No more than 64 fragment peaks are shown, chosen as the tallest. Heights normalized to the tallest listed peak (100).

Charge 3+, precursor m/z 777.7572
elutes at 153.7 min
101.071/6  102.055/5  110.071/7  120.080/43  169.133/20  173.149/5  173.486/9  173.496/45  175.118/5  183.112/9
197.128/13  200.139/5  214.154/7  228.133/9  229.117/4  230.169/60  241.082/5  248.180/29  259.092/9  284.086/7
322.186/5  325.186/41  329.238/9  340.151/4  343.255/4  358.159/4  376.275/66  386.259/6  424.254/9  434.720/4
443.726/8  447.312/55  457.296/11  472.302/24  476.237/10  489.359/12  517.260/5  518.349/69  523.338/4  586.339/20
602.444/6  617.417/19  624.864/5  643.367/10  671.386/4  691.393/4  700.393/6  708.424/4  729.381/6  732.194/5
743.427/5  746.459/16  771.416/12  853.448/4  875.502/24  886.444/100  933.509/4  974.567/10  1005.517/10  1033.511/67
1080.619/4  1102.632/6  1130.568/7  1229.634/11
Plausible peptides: {"[TMT6plex]-VGAEGQDFPVQVEEVAAK[TMT6plex]": "near certain, 99%"}
Molecular formula: C98[13C]8H169N23[15N]2O33 | Monoisotopic mass: 2330.2524 Da | Error: -1.1 ppm | Intensity explained: 75% | Cleavages seen: 16 of 17 | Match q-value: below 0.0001 | Order not shown by the fragments: G5-Q6
Matched peaks: 376.275 [y1+ +K[TMT6plex]], 447.312 [y2+ +A], 518.349 [y3+ +A], 617.417 [y4+ +V], 746.459 [y5+ +E], 875.502 [y6+ +E], 974.567 [y7+ +V], 1102.632 [y8+ +Q], 329.238 [b1+ +[TMT6plex]-V], 386.259 [b2+ +G], 457.296 [b3+ +A], 586.339 [b4+ +E], 771.416 [b6+ +GQ], 886.444 [b7+ +D], 1033.511 [b8+ +F], 1130.568 [b9+ +P], 1229.634 [b10+ +V], 743.427 [a6+], 1005.517 [a8+], 169.133 [int PV-CO], 197.128 [int PV], 200.139 [int VQ-CO], 228.133 [int VQ], 229.117 [int VE], 241.082 [int EE-H2O], 259.092 [int EE], 325.186 [int PVQ], 340.151 [int VEE-H2O], 358.159 [int VEE], 424.254 [int PVQV], 101.071 [imm Q], 102.055 [imm E], 120.080 [imm F], 230.169 [whole tag]

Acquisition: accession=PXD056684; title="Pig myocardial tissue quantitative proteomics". The material is from Sus scrofa domesticus. Conditions of this sample: strain: Large White; material: myocardial tissue. Peptides were produced with trypsin as the protease. Spectra were recorded on Orbitrap Fusion using HCD fragmentation.